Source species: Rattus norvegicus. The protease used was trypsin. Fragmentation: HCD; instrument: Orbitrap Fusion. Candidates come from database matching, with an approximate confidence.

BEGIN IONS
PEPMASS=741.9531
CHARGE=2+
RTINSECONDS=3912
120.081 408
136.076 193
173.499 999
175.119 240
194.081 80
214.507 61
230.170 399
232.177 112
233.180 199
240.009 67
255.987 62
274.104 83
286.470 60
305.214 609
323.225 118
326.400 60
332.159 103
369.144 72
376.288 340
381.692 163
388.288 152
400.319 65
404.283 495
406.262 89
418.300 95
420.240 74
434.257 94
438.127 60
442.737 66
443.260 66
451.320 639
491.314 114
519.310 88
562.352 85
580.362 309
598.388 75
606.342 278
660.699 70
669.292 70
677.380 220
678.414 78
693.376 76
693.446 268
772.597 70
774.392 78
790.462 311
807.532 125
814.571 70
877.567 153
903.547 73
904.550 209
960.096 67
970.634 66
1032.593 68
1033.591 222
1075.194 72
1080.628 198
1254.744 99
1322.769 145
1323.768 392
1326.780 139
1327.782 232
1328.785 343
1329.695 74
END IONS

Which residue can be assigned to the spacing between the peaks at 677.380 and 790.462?
They sit 113.082 apart, and that matches leucine or isoleucine (L/I) (residue mass 113.084).

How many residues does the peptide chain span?
Peptide length = 8 residues.

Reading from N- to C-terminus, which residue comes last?
K, lysine.

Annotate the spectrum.
y1 451.320; y2 580.362; y3 693.446; y5 877.567; b1 404.283; b2 491.314; b3 606.342; b4 677.380; b5 790.462; b6 903.547; b7 1032.593; y2-H2O 562.352; a1 376.288; int SDA 274.104; whole tag 305.214

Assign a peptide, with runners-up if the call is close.
(tmtpro)-VSDALLEK(tmtpro) (firm, 99%)

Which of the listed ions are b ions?
b1, b2, b3, b4, b5, b6 and b7.

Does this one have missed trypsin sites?
Count: 0.

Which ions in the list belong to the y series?
y1, y2, y3 and y5.